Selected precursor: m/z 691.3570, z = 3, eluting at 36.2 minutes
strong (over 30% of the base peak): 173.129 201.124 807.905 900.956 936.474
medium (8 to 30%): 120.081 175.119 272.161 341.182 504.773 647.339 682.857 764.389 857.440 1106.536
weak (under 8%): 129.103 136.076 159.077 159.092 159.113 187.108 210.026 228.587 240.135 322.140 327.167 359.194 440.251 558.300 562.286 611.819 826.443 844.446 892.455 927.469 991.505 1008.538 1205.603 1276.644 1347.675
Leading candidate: SLASVSYAAVDFFRPSAQR (0.99)
Calculated mass: 2071.0487 Da | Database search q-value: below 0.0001 | Source protein: ATP-dependent RNA helicase DDX50 (DDX50, Q9BQ39) | Species: Homo sapiens | Observed mass: 2071.049 Da | Order not fixed by the main ion series: S1-L2, F12-R14, P15-Q18
Peak annotations: y14++ 807.905 | a2 173.129 | y17++ 936.474 | y16++ 900.956 | b2 201.124 | y13++ 764.389 | y15++ 857.440 | y8++ 504.773 | y12++ 682.857 | y1 175.119 | b3 272.161 | b4-H2O 341.182 | y11++ 647.339 | F immonium 120.081 | y9-NH3 1106.536 | y5 558.300 | Y immonium 136.076 | y17-H2O++ 927.469 | internal AS 159.077 | b4 359.194 | internal SV-CO 159.113 | y10-NH3 1205.603 | y11-NH3 1276.644 | y10++ 611.819 | y9++ 562.286 | b5-H2O 440.251 | y8-NH3 991.505 | internal SV 187.108 | y7-NH3 844.446 | y8 1008.538 | internal SYA 322.140 | y12-NH3 1347.675

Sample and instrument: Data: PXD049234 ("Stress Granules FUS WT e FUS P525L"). Sample source (organism): Homo sapiens. The study characterises the protein content of stress granules in a neural human cell model carrying wild-type FUS or the ALS-linked FUS P525L mutant. Stress granules induced by arsenite were immunoprecipitated through GFP-tagged G3BP1, with beads-only controls, in triplicate. Sample conditions: material: stress granule immunoprecipitate; genotype: FUS wild type; treatment: anti-GFP pull-down (GFP-G3BP1); stress: sodium arsenite 0.5 mM. Digestion: trypsin. The fragmentation method was HCD, and the measurements were made on Orbitrap Exploris 480.